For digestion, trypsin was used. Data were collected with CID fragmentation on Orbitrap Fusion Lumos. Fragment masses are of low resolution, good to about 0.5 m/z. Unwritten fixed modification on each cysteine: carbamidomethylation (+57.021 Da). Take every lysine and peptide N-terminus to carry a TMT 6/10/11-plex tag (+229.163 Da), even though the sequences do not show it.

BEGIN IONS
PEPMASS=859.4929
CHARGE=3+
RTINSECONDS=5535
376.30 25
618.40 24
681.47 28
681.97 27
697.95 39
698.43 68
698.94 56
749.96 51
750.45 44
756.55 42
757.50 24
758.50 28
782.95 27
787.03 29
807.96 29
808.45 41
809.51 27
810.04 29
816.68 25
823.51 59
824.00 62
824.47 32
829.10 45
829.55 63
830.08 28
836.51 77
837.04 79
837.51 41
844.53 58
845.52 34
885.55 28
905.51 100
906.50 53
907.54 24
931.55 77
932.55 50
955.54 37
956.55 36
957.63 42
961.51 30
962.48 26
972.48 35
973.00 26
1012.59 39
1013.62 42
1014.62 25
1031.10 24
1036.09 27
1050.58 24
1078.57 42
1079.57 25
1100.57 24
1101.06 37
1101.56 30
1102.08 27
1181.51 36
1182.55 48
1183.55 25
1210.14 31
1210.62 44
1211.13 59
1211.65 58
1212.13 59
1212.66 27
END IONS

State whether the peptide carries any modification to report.
No, nothing to report.

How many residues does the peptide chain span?
Residues: 16.

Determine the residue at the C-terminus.
Lysine (K)

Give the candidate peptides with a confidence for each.
FSVNLDVKHFSPEELK
ID confidence: almost certain

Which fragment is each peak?
376.30 -> y1, 618.40 -> y3, 844.53 -> y5, 931.55 -> y6, 1078.57 -> y7, 787.03 -> y9++, 836.51 -> y10++, 1100.57 -> y15++, 905.51 -> b6, 681.47 -> b8++, 749.96 -> b9++, 823.51 -> b10++, 1101.56 -> b15++, 845.52 -> y5 iso1, 906.50 -> b6 iso1, 932.55 -> y6 iso1, 1079.57 -> y7 iso1

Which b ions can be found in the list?
b6, b8, b9, b10 and b15.

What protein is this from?
Alpha-crystallin B chain (CRYAB, P02511, Homo sapiens), residues 75 to 90 (other genes whose proteins hold it: 1).

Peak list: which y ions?
y1, y3, y5, y6, y7, y9, y10 and y15.